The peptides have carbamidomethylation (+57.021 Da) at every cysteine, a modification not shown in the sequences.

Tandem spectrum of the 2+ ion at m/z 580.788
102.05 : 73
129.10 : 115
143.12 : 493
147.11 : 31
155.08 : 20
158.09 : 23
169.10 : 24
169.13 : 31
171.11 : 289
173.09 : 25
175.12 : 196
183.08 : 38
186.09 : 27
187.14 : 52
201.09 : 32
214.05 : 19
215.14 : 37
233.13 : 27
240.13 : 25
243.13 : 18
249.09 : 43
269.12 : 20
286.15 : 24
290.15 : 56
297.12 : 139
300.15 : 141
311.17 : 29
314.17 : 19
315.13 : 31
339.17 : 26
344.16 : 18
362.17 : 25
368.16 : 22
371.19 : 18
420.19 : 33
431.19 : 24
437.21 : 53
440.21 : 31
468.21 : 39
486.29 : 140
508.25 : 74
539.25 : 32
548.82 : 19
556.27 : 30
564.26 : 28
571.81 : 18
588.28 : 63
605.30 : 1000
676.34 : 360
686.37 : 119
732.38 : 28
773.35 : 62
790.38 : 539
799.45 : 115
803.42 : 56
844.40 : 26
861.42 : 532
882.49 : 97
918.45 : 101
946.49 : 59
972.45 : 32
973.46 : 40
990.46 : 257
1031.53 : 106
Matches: {"GLEANAPAFDR": "confident"}
PTMs: none
Calculated monoisotopic mass: 1159.5622 Da
Explained intensity: 76%
Cleavages seen: 9 of 10
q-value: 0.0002
Measured neutral mass: 1159.561 Da
Annotated peaks:
102.05 : 73 E immonium
129.10 : 115 ?
143.12 : 493 a2+
147.11 : 31 ?
155.08 : 20 ?
158.09 : 23 y1-NH3+
169.10 : 24 internal AP
169.13 : 31 ?
171.11 : 289 b2+
173.09 : 25 internal EA-CO
175.12 : 196 y1+
183.08 : 38 internal EA-H2O
186.09 : 27 internal AN
187.14 : 52 ?
201.09 : 32 internal EA
214.05 : 19 ?
215.14 : 37 internal LE-CO
233.13 : 27 ?
240.13 : 25 internal APA
243.13 : 18 internal LE
249.09 : 43 ?
269.12 : 20 ?
286.15 : 24 ?
290.15 : 56 y2+
297.12 : 139 internal EAN-H2O
300.15 : 141 b3+
311.17 : 29 ?
314.17 : 19 internal LEA
315.13 : 31 internal EAN
339.17 : 26 ?
344.16 : 18 ?
362.17 : 25 ?
368.16 : 22 ?
371.19 : 18 b4+
420.19 : 33 y3-NH3+
431.19 : 24 internal PAFD
437.21 : 53 y3+
440.21 : 31 ?
468.21 : 39 ?
486.29 : 140 ?
508.25 : 74 y4+
539.25 : 32 b6-NH3+
548.82 : 19 ?
556.27 : 30 b6+
564.26 : 28 ?
571.81 : 18 ?
588.28 : 63 y5-NH3+
605.30 : 1000 y5+
676.34 : 360 y6+
686.37 : 119 ?
732.38 : 28 ?
773.35 : 62 y7-NH3+
790.38 : 539 y7+
799.45 : 115 ?
803.42 : 56 ?
844.40 : 26 y8-NH3+
861.42 : 532 y8+
882.49 : 97 ?
918.45 : 101 ?
946.49 : 59 ?
972.45 : 32 y9-H2O+
973.46 : 40 ?
990.46 : 257 y9+
1031.53 : 106 ?

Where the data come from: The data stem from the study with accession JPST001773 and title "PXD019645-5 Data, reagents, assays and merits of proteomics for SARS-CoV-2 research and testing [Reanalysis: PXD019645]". Proteins were cut into peptides with trypsin. MS/MS acquired on Orbitrap Fusion Lumos.